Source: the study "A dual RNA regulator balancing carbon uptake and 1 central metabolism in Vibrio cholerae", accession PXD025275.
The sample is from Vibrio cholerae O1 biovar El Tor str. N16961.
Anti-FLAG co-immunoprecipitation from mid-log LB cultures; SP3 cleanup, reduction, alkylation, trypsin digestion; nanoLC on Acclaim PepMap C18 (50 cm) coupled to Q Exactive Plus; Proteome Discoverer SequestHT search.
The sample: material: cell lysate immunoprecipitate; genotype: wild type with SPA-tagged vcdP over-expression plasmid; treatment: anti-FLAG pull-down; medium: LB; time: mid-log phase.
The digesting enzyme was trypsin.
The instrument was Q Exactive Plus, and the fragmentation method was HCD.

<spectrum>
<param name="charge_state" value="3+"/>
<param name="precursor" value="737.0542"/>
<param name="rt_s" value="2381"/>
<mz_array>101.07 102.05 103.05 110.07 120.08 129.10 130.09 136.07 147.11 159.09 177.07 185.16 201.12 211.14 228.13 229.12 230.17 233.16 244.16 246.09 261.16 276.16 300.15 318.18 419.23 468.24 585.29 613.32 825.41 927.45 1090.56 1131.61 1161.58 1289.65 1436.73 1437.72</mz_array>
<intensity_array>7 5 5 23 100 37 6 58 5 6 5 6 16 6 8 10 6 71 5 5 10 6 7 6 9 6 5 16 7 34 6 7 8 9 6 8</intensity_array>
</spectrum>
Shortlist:
1) FIGEINVFQATTIDRIDEK (fairly high)
Formula: C99H157N25O32
Monoisotopic mass: 2208.1426 Da
Intensity explained: 63%
Bond coverage: 9 of 18
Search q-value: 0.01
Peak annotations:
mz,ion
101.07,imm. Q
102.05,imm. E
120.08,imm. F
129.10,y1-H2O
130.09,y1-NH3
147.11,y1
201.12,ID-CO internal
228.13,IN internal
229.12,ID internal
233.16,a2
261.16,b2
276.16,y2
300.15,IGE internal
318.18,b3
825.41,y14++
1090.56,y9
1161.58,y10
1289.65,y11
1436.73,y12
1437.72,y12 M+1